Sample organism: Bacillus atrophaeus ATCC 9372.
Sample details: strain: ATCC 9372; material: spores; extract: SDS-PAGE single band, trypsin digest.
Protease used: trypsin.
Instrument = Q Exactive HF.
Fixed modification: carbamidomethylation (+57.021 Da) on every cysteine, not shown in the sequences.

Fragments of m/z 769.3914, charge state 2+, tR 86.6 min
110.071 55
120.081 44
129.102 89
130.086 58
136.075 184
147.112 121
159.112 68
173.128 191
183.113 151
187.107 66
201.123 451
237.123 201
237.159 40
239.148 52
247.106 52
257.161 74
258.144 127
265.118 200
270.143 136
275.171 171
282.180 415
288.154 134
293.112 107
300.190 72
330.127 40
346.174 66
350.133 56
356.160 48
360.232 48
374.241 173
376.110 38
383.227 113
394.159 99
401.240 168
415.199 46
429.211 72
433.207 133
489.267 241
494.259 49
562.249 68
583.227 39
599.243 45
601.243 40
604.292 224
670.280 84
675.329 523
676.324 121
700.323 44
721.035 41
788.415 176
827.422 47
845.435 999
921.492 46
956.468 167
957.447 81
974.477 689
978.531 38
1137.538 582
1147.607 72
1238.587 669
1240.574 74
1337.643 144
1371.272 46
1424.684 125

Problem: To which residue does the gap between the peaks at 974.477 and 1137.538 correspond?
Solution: That is a gap of 163.061, so it matches tyrosine (Y) (residue mass 163.063).

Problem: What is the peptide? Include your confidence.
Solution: ISVTYEGLADDVQK
Match confidence: 99%

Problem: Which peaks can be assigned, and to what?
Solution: {"129.102": "y1-H2O", "130.086": "y1-NH3", "136.075": "imm. Y", "147.112": "y1", "159.112": "int. SV-CO", "173.128": "a2", "183.113": "b2-H2O", "187.107": "int. SV", "201.123": "b2", "237.123": "int. TY-CO", "247.106": "int. TY-H2O", "257.161": "y2-H2O", "258.144": "y2-NH3", "265.118": "int. TY", "270.143": "int. SVT-H2O", "275.171": "y2", "282.180": "b3-H2O", "288.154": "int. SVT", "293.112": "int. YE", "300.190": "b3", "330.127": "int. DDV", "350.133": "int. YEG", "374.241": "y3", "383.227": "b4-H2O", "394.159": "int. TYE", "401.240": "b4", "489.267": "y4", "604.292": "y5", "675.329": "y6", "788.415": "y7", "827.422": "y8-H2O", "845.435": "y8", "956.468": "y9-H2O", "957.447": "y9-NH3", "974.477": "y9", "1137.538": "y10", "1238.587": "y11", "1337.643": "y12", "1424.684": "y13"}

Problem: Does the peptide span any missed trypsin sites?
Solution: Missed cleavages: none.